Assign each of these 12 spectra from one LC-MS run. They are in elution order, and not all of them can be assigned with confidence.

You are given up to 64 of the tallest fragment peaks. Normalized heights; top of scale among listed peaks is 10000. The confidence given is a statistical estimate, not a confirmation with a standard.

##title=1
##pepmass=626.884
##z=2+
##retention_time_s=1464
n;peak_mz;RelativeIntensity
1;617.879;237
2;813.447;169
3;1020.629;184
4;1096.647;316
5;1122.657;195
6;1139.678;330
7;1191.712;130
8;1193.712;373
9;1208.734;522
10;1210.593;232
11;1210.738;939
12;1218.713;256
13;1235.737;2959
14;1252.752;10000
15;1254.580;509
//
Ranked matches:
#1 RPNGRVALRTL - 60%
#2 something unlisted - 40%
Marked peaks: 617.88 precursor-H2O++; 1020.63 b9; 1096.65 y10; 1252.75 precursor

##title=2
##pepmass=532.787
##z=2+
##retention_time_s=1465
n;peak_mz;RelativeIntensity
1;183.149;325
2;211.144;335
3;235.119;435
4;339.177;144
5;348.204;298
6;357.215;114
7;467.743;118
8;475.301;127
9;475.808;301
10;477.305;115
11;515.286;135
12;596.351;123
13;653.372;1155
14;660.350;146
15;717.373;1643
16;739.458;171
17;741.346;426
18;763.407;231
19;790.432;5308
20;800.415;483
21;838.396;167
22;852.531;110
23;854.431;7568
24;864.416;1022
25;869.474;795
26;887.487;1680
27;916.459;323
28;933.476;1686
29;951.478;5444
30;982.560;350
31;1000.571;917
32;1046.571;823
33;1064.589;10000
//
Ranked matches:
#1 IPHGM(+15.99)RPQL - 99%
Marked peaks: 183.15 a2; 211.14 b2; 235.12 internal PH; 348.20 b3; 357.22 y3; 596.35 y5-CH4SO; 653.37 y6-CH4SO; 660.35 y5; 717.37 y6; 790.43 y7-CH4SO; 854.43 y7; 869.47 b8-CH4SO; 887.49 y8-CH4SO; 933.48 b8; 951.48 y8

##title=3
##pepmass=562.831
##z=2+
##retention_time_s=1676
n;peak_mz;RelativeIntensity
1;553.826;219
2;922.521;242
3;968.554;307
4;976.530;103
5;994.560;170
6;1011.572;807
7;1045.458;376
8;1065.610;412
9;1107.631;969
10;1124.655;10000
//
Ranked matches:
#1 RPLQEAARAL - 60%
#2 something unlisted - 40%
Marked peaks: 553.83 precursor-H2O++; 922.52 b8; 968.55 y9; 976.53 b9-NH3; 1124.66 precursor

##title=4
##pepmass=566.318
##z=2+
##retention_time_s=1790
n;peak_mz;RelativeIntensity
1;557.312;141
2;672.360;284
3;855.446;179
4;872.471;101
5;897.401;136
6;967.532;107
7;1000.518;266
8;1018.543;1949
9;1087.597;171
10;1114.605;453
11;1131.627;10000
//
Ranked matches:
#1 FPRRDVTQL - 90%
Marked peaks: 557.31 precursor-H2O++; 672.36 b5; 855.45 b7-NH3; 872.47 b7; 967.53 y8-NH3; 1000.52 b8; 1131.63 precursor

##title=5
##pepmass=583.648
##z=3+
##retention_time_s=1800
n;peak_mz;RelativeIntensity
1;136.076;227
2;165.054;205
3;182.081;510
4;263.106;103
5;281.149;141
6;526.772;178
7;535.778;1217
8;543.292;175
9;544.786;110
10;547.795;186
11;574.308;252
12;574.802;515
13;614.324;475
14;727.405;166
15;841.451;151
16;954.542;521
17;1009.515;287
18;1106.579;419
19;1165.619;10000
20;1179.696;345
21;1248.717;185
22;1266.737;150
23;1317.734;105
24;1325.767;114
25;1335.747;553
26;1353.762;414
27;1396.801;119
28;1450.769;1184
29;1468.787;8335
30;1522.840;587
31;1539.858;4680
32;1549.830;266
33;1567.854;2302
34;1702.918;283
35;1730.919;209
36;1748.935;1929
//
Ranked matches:
#1 ARDSLALARPKSSDVY - 99%
Marked peaks: 136.08 imm Y; 182.08 y1; 281.15 y2; 543.29 b5; 614.32 b6; 727.41 b7; 954.54 b9; 1179.70 b11; 1248.72 b12-H2O; 1266.74 b12; 1325.77 a13; 1335.75 b13-H2O; 1353.76 b13; 1450.77 b14-H2O; 1468.79 b14; 1539.86 a15; 1549.83 b15-H2O; 1567.85 b15; 1748.94 precursor

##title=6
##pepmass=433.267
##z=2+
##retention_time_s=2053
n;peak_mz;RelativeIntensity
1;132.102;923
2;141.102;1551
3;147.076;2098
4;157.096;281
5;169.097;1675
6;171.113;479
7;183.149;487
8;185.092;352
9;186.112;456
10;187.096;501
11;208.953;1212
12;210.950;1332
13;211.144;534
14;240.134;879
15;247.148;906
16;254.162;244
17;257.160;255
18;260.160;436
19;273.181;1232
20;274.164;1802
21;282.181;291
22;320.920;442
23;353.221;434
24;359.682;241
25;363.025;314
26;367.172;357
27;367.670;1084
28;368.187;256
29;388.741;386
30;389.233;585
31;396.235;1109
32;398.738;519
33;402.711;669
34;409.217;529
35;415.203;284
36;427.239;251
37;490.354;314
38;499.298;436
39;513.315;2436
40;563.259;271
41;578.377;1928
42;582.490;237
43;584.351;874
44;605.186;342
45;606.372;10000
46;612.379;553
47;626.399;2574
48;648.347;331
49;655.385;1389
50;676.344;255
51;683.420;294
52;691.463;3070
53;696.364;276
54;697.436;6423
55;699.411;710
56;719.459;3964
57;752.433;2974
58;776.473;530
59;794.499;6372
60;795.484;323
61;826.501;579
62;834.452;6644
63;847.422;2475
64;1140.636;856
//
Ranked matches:
#1 APALRPLGA - 99%
Marked peaks: 141.10 a2; 147.08 y2; 169.10 b2; 171.11 internal LG; 183.15 internal PL-CO; 211.14 internal PL; 240.13 b3; 254.16 internal RP; 257.16 y5++; 260.16 y3; 282.18 internal PAL; 353.22 b4; 388.74 b8++; 389.23 y8-NH3++; 513.32 y5; 578.38 a6; 606.37 b6; 626.40 y6; 691.46 a7; 697.44 y7; 719.46 b7; 776.47 b8

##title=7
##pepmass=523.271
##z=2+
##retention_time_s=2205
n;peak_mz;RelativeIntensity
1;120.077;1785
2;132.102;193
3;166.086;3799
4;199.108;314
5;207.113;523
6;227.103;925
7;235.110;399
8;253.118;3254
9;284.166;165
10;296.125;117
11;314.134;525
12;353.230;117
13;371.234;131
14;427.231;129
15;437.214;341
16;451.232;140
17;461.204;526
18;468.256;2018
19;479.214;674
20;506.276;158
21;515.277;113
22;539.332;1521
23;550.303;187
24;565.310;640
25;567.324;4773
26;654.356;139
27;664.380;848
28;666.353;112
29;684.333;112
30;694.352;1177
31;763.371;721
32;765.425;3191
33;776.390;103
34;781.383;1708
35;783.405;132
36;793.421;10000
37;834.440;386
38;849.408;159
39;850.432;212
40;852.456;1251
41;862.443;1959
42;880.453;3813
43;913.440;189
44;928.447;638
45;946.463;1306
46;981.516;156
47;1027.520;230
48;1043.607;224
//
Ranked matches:
#1 VPRDVPESF - 99%
Marked peaks: 166.09 y1; 199.11 internal PE-CO; 227.10 internal PE; 235.11 y2-H2O; 253.12 y2; 284.17 b5++; 296.13 internal PES-H2O; 314.13 internal PES; 353.23 b3; 451.23 b4-NH3; 461.20 y4-H2O; 468.26 b4; 479.21 y4; 539.33 a5; 550.30 b5-NH3; 565.31 internal PRDVP; 567.32 b5; 664.38 b6; 694.35 internal PRDVPE; 765.43 a7; 776.39 b7-NH3; 793.42 b7; 849.41 y7; 852.46 a8; 862.44 b8-H2O; 880.45 b8; 928.45 y8-H2O; 946.46 y8

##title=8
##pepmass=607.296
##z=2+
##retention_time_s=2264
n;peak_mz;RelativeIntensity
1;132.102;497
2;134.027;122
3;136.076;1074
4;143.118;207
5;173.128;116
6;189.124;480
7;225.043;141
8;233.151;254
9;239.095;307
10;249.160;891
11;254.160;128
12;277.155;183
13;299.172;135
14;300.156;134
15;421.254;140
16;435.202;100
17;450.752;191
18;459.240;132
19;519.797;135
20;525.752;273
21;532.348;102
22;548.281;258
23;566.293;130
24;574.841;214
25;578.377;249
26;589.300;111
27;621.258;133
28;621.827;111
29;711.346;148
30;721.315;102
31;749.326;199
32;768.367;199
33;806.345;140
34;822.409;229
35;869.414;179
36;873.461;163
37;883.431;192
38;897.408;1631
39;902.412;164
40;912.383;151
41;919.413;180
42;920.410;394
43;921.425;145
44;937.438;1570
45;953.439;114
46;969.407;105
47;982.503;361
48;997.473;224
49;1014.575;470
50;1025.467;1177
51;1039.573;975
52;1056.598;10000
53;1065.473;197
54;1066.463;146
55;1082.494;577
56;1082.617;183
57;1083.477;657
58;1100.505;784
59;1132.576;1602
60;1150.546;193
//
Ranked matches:
#1 LYDRYGEQGL - 99%
Marked peaks: 132.10 y1; 136.08 imm Y; 189.12 y2; 249.16 a2; 277.16 b2; 299.17 y3-H2O; 300.16 y3-NH3; 548.28 b4; 711.35 b5; 768.37 b6; 822.41 y7; 869.41 a7; 897.41 b7; 920.41 y8-NH3; 937.44 y8; 997.47 a8; 1025.47 b8; 1065.47 b9-NH3; 1082.49 b9; 1083.48 y9-NH3; 1100.51 y9

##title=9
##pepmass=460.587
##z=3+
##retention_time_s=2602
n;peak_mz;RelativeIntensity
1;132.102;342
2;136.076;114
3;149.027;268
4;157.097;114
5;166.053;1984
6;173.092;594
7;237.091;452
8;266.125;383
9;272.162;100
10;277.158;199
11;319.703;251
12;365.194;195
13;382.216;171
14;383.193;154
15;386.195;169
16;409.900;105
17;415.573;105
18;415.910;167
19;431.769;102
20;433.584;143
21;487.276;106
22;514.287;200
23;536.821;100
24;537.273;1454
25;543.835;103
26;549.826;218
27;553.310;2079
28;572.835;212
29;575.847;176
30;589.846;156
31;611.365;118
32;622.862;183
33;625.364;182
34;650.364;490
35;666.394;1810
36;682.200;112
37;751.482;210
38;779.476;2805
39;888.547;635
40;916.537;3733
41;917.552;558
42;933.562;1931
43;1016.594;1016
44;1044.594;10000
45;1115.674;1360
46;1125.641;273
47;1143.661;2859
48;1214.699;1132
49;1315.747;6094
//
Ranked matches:
#1 APRLDILHQVAM(+15.99) - 99%
Marked peaks: 166.05 y1; 173.09 y2-CH4SO; 237.09 y2; 266.13 internal HQ; 272.16 y3-CH4SO; 277.16 b5++; 365.19 internal HQV; 514.29 b9-NH3++; 553.31 b5; 650.36 y6-CH4SO; 666.39 b6; 751.48 a7; 779.48 b7; 888.55 a8; 916.54 b8; 1016.59 a9; 1044.59 b9; 1115.67 a10; 1143.66 b10; 1214.70 b11

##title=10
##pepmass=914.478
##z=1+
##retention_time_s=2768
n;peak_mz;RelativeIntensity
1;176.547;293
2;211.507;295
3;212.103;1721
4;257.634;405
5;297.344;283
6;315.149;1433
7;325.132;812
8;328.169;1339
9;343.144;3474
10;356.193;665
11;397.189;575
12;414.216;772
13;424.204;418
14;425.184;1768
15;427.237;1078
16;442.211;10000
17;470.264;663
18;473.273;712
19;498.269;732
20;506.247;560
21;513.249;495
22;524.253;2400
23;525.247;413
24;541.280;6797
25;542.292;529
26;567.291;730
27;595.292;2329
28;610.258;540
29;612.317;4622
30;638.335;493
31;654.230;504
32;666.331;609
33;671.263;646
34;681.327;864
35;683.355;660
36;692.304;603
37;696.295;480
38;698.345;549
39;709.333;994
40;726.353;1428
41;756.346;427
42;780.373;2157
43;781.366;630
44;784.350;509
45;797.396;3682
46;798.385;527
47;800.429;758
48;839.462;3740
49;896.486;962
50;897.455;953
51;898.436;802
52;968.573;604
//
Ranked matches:
#1 NPMVVANAV - 99%
Marked peaks: 212.10 b2; 315.15 a3; 328.17 internal PMV; 343.14 b3; 356.19 y4-H2O; 414.22 a4; 424.20 b4-H2O; 425.18 b4-NH3; 427.24 internal PMVV; 442.21 b4; 473.27 y5; 524.25 b5-NH3; 541.28 b5; 595.29 b6-NH3; 612.32 b6; 709.33 b7-NH3; 726.35 b7; 780.37 b8-NH3; 797.40 b8; 800.43 y8; 897.46 precursor-NH3

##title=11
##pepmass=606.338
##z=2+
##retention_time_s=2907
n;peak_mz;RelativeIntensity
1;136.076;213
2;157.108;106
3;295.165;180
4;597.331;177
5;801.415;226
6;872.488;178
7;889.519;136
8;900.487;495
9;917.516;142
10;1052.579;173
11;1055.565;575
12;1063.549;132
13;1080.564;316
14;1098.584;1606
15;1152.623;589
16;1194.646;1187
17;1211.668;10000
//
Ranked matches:
#1 RPGRFFGVYL - 90%
Marked peaks: 136.08 imm Y; 295.17 y2; 597.33 precursor-H2O++; 801.42 b7-NH3; 889.52 a8; 900.49 b8-NH3; 917.52 b8; 1052.58 a9; 1055.57 y9; 1063.55 b9-NH3; 1080.56 b9; 1211.67 precursor

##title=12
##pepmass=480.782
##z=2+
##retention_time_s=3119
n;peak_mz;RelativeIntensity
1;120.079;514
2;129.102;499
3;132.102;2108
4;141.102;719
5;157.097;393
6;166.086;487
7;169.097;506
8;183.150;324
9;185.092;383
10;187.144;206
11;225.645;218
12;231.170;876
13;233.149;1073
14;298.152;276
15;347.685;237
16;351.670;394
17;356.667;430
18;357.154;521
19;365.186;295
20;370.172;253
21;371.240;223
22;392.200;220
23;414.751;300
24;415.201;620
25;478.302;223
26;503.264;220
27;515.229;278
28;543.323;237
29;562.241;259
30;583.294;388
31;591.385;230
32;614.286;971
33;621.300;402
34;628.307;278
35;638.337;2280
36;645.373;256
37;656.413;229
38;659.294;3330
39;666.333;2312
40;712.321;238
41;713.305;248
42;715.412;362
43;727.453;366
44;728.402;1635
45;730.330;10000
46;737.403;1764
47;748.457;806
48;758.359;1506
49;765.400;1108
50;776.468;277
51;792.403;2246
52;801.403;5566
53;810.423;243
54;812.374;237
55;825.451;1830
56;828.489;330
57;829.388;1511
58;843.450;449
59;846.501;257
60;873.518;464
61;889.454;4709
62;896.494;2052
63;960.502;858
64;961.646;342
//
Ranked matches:
#1 SPNAIFKAL - 90%
Marked peaks: 120.08 imm F; 132.10 y1; 157.10 a2; 185.09 b2; 370.17 b4; 478.30 y4; 591.39 y5; 776.47 y7; 873.52 y8
Likely also present: APSRNGM(+15.99)VL, charge 2, m/z 480.75; its peaks: 169.10 b2; 231.17 y2; 583.29 b6; 730.33 b7; 792.40 y7; 889.45 y8

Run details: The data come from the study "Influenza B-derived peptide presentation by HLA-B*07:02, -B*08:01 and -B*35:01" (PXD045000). The sample was sourced from Homo sapiens. The sample: strain: C1R.B*07:02; material: B-lymphoblastoid cells; genotype: transfected with HLA-B*07:02; treatment: uninfected; extract: HLA class I peptides immunopurified with W6/32 antibody; fraction: pool 4. No enzymatic digestion preceded the measurement of these peptides. Run on Q Exactive.